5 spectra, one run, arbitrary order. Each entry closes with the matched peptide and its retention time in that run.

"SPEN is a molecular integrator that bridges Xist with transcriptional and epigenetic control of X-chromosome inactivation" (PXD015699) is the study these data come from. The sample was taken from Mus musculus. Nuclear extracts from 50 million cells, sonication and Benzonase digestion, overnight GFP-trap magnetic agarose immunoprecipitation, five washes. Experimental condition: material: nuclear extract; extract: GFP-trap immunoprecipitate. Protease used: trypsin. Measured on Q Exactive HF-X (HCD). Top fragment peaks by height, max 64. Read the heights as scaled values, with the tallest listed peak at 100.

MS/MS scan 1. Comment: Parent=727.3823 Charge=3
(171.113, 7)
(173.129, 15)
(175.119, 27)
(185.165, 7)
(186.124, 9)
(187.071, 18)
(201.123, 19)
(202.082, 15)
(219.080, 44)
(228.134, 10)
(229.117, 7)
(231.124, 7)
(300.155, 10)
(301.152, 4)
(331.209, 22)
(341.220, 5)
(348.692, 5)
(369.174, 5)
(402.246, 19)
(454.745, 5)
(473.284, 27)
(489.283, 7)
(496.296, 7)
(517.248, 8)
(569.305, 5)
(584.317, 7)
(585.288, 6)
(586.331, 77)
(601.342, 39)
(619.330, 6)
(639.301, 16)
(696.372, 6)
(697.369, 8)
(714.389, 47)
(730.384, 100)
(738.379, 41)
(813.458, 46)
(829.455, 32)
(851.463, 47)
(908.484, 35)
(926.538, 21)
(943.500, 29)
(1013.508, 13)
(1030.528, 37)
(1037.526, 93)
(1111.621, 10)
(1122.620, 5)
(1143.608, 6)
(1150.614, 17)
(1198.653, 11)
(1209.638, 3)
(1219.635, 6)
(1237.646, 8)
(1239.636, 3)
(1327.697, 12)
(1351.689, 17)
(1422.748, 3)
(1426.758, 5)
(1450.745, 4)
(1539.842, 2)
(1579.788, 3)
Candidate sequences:
#1 (pyro)-QLREEVLGELSNVEQAAGVR (secure, 99%)
Peak annotations:
internal-LG: 171.113
internal-LS-CO: 173.129
y1: 175.119
internal-GE: 187.071
internal-LS: 201.123
internal-SN: 202.082
internal-AGV: 228.134
internal-EV: 229.117
internal-LGE: 300.155
internal-SNV: 301.152
y3: 331.209
y4: 402.246
b8++: 454.745
y5: 473.284
y6-NH3: 584.317
y6: 601.342
b11++: 619.330
y7: 730.384
b6: 738.379
y8: 829.455
b7: 851.463
b8: 908.484
y9: 943.500
y10-NH3: 1013.508
y10: 1030.528
b9: 1037.526
a10: 1122.620
y11: 1143.608
b10: 1150.614
b11-H2O: 1219.635
b11: 1237.646
b12: 1351.689
b13: 1450.745
b14: 1579.788
Eluted at 89.5 min

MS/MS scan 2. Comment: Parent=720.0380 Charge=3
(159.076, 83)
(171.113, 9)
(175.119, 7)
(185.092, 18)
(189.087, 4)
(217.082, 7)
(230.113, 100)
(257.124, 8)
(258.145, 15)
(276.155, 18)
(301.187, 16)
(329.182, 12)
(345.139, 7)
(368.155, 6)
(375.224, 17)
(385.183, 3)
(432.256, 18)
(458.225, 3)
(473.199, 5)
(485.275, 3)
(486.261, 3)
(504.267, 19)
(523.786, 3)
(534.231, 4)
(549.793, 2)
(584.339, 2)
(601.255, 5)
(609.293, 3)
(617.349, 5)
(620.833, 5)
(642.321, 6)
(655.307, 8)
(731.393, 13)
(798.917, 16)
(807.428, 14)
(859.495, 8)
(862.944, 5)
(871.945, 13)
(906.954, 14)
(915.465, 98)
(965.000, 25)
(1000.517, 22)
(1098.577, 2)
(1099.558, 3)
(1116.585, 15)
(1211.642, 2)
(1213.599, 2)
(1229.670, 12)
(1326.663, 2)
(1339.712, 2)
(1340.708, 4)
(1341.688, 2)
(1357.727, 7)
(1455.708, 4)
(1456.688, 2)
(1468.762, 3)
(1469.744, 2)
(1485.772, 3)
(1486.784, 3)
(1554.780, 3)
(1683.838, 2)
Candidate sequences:
#1 SAAVSEQQQLEQKNLEVEK (secure, 99%)
Peak annotations:
b2: 159.076
internal-AV: 171.113
internal-SE-CO: 189.087
internal-SE: 217.082
b3: 230.113
internal-QQ: 257.124
y2-H2O: 258.145
y2: 276.155
a4: 301.187
b4: 329.182
internal-SEQ: 345.139
y3: 375.224
internal-QQQ: 385.183
internal-SEQQ: 473.199
y8-H2O++: 485.275
y4-H2O: 486.261
y4: 504.267
y9-H2O++: 549.793
y5: 617.349
b7-H2O: 655.307
y6: 731.393
y13-NH3++: 798.917
y13++: 807.428
y7: 859.495
y14-H2O++: 862.944
y14++: 871.945
y15-NH3++: 906.954
y15++: 915.465
y16++: 965.000
y17++: 1000.517
y9-H2O: 1098.577
y9-NH3: 1099.558
y9: 1116.585
y10: 1229.670
y11-H2O: 1339.712
y11-NH3: 1340.708
y11: 1357.727
y12-NH3: 1468.762
Eluted at 37.3 min

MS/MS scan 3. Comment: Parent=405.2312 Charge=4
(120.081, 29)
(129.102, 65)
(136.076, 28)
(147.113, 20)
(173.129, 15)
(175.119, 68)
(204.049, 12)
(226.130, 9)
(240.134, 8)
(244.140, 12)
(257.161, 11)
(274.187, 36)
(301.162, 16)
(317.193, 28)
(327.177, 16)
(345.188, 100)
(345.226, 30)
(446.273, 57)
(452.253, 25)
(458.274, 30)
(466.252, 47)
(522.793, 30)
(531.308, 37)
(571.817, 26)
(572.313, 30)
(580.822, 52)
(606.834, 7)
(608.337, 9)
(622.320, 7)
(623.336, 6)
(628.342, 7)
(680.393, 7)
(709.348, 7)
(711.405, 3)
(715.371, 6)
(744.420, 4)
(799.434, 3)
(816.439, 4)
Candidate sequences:
#1 RSTITSREIQTAVR (secure, 99%)
Peak annotations:
y1: 175.119
b2-H2O: 226.130
b2: 244.140
y2-NH3: 257.161
y2: 274.187
a3: 317.193
b3-H2O: 327.177
b3: 345.188
y3: 345.226
y4: 446.273
b4: 458.274
b8++: 466.252
b9++: 522.793
y10-H2O++: 571.817
y10-NH3++: 572.313
y10++: 580.822
b6-H2O: 628.342
y7-NH3: 799.434
Eluted at 27.8 min

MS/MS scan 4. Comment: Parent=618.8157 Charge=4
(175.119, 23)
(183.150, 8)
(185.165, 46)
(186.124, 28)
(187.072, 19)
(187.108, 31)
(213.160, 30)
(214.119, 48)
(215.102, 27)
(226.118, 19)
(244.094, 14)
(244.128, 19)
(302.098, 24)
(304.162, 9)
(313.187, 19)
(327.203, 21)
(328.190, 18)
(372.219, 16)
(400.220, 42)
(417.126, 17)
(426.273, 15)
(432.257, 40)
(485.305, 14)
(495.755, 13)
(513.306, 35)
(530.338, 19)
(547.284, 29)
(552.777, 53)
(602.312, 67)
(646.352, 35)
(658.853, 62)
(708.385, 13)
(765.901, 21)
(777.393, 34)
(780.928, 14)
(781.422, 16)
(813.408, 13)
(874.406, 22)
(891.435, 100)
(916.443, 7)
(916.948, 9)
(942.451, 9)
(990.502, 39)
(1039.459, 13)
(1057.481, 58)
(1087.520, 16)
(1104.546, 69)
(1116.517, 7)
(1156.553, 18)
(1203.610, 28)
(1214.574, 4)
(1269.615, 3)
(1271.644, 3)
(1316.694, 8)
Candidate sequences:
#1 DKGVLQDGEDVLVNVNMVDKER (secure, 99%)
Peak annotations:
y1: 175.119
internal-VL-CO: 185.165
internal-KG: 186.124
internal-GE: 187.072
internal-DV-CO: 187.108
internal-VL: 213.160
internal-VN: 214.119
internal-DV: 215.102
b2-H2O: 226.118
internal-QD: 244.094
b2: 244.128
internal-DGE: 302.098
y2: 304.162
internal-VNV: 313.187
internal-LVN: 327.203
b4: 400.220
internal-DGED: 417.126
internal-VLVN: 426.273
y3: 432.257
a5: 485.305
y8++: 495.755
b5: 513.306
y4: 547.284
y9++: 552.777
y10++: 602.312
y5: 646.352
y11++: 658.853
y12++: 708.385
y13++: 765.901
y6: 777.393
b8: 813.408
y7-NH3: 874.406
y7: 891.435
y16++: 916.443
y16++ isotope: 916.948
b9: 942.451
y8: 990.502
b10: 1057.481
y9-NH3: 1087.520
y9: 1104.546
b11: 1156.553
y10: 1203.610
y11: 1316.694
Eluted at 67.0 min

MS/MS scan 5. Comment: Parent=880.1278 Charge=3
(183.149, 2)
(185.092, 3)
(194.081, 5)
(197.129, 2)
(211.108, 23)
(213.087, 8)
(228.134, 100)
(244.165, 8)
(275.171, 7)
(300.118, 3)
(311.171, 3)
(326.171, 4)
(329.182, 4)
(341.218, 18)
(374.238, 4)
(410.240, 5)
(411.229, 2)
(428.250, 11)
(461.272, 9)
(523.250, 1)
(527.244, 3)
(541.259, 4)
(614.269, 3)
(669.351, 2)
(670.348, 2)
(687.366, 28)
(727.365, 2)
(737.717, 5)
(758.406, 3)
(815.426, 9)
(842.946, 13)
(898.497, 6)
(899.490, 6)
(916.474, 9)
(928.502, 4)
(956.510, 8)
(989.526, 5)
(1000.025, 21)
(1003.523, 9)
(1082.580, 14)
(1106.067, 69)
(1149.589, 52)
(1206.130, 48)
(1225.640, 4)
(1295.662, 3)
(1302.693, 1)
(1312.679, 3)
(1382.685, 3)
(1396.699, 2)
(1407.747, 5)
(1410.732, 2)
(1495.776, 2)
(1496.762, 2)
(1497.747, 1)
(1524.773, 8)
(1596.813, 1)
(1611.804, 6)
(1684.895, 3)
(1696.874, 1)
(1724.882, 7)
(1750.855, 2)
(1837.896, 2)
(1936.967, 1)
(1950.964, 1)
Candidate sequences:
#1 VQISPDSGGLPERSVSLTGAPESVQK (secure, 99%)
Peak annotations:
internal-SP: 185.092
b2-NH3: 211.108
internal-PD: 213.087
b2: 228.134
y2: 275.171
internal-SPD: 300.118
internal-QIS-H2O: 311.171
internal-QIS: 329.182
b3: 341.218
y3: 374.238
b4-H2O: 410.240
b4: 428.250
y4: 461.272
internal-PDSGGL: 527.244
internal-PESVQ: 541.259
y6-H2O: 669.351
y6: 687.366
b7: 727.365
y7: 758.406
y8: 815.426
y16++: 842.946
y17++: 899.490
y9: 916.474
y19++: 956.510
y20++: 1000.025
y22++: 1106.067
y23++: 1149.589
y24++: 1206.130
y13: 1302.693
y16: 1684.895
Eluted at 56.6 min